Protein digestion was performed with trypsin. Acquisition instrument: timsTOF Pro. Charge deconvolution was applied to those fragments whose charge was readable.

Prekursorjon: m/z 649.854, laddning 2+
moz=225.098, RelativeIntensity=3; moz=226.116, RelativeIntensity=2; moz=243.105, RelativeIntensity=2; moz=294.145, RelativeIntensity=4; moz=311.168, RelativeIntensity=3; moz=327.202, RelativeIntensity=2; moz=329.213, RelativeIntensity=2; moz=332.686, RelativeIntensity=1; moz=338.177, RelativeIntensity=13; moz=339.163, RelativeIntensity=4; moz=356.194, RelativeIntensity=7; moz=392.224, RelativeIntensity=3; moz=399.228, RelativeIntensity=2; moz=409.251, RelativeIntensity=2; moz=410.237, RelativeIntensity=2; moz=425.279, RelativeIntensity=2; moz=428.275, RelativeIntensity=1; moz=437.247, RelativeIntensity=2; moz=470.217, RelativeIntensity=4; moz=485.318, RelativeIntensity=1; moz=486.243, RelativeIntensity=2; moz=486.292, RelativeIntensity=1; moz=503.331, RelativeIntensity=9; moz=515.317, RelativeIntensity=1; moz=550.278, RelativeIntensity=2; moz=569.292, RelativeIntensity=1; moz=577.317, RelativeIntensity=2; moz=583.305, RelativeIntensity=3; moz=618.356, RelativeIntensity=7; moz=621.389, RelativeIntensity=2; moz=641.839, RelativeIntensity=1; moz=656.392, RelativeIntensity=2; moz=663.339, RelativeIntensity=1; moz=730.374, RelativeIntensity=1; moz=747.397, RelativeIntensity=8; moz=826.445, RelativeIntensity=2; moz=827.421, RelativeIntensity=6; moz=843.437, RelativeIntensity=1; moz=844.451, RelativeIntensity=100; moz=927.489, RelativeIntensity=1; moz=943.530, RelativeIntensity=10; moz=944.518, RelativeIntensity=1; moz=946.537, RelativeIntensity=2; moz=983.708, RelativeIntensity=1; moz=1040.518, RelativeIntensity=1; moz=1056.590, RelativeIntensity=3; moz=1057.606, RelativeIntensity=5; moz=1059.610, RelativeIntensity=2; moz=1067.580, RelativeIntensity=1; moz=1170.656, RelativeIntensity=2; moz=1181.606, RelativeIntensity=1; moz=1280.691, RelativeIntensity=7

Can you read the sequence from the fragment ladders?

Precursor record: m/z 649.854 | charge 2+ | neutral mass 1297.693 Da.

y series read C-terminus first; origin at water plus a proton (19.018):
y(n) 503.331: +484.313 = a gap, left open
y(n) 618.356: +115.025 = D
y(n) 747.397: +129.041 = E
y(n) 844.451: +97.054 = P
y(n) 943.530: +99.079 = V
y(n) 1170.656: +227.126 = possibly A + R, or L/I + N, or Q + V (order not shown)
Delta mass, final y ion to intact peptide (MH+): 128.04 = Q

b ladder, read from the N-terminal end, beginning with a proton (1.007):
b2 243.105: +242.098 = possibly N + Q (order not shown)
b3 356.194: +113.089 = L/I

Between the cleavages of b 243.105 and y 1170.656, by the precursor mass: 114.05 = N

That gives QNLVPED[484.313 Da]; these steps do not settle the rest. L = Leu or Ile.

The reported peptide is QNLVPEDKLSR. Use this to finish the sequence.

484.313 Da is KLSR, whose residues add up to 484.312.
Its calculated mass is 1297.699 Da, and the precursor gives 1297.693.

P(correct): 99%
Annotation: b2-H2O at 225.10; b2 at 243.11; NLV internal at 327.20; b3-H2O at 338.18; b3-NH3 at 339.16; b3 at 356.19; b4-H2O at 437.25; y4-H2O at 485.32; y4 at 503.33; y10-NH3 2+ at 577.32; PEDKL internal at 583.31; y5 at 618.36; b6-H2O at 663.34; y6-NH3 at 730.37; y6 at 747.40; y7-H2O at 826.45; y7-NH3 at 827.42; y7 at 844.45; y8 at 943.53; y9 at 1056.59; y10 at 1170.66